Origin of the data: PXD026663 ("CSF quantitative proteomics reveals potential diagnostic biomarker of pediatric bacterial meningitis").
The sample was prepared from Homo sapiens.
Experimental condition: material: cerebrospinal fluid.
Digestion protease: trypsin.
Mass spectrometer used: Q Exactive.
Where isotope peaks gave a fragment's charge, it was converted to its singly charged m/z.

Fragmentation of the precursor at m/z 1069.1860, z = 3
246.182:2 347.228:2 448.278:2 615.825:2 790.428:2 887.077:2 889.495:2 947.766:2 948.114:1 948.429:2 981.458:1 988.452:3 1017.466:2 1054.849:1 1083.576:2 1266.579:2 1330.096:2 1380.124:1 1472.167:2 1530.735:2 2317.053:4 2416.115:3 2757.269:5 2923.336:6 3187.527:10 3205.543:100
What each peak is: 246.18 (y2), 347.23 (y3), 448.28 (y4), 790.43 (y7), 889.50 (y8), 1083.58 (y9), 615.83 (y10++), 988.45 (b16++), 2317.05 (b18), 2416.12 (b19), 1330.10 (b21++), 1266.58 (y21-NH3++), 1472.17 (b24-NH3++), 3205.54 (parent)
Proposed sequence: GKWERPFEVKDTEEEDFH[Carbamidomethyl]VDQVTTVK
P(correct): 40%
Measured neutral mass: 3204.536 Da